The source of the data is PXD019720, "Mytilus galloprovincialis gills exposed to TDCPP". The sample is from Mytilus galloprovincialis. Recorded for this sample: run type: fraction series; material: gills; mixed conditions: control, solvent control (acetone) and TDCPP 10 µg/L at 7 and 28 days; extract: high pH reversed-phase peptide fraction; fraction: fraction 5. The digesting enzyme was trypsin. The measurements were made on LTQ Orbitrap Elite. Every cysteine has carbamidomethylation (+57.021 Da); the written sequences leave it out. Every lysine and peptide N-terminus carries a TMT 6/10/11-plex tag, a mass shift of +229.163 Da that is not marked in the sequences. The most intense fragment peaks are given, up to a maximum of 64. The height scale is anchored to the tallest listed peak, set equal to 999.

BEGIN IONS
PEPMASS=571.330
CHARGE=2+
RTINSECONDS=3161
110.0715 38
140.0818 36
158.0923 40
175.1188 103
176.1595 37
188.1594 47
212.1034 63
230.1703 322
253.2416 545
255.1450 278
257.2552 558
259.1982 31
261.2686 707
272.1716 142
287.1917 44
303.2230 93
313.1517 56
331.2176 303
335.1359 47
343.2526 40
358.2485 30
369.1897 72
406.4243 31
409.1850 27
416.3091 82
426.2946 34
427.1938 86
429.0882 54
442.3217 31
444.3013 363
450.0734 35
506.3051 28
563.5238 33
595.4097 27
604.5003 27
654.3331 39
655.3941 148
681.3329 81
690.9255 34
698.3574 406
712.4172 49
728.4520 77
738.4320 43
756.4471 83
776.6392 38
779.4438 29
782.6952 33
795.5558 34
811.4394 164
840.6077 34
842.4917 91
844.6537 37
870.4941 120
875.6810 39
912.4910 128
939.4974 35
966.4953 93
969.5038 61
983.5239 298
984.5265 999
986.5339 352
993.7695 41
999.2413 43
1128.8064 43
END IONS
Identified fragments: 175.1188: y1 +R; 272.1716: y2 +P; 698.3574: y6; 811.4394: y7 +L; 331.2176: b1 +T; 444.3013: b2 +L; 655.3941: b4 +PN; 756.4471: b5 +T; 870.4941: b6 +N; 158.0923: y1-NH3; 255.1450: y2-NH3; 369.1897: y3-NH3; 681.3329: y6-NH3; 426.2946: b2-H2O; 738.4320: b5-H2O; 303.2230: a1; 416.3091: a2; 728.4520: a5; 842.4917: a6; 313.1517: PNT internal; 427.1938: PNTN internal; 230.1703: whole tag
Putative peptide: TLPNTNPR [very strong]
Modifications: only the fixed ones; Bond coverage: 6 of 7; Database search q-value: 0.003; Protein: Nesprin-1 (MGAL_10B088968, A0A8B6F2T3); Location: 2669-2676; Taxon: Mytilus galloprovincialis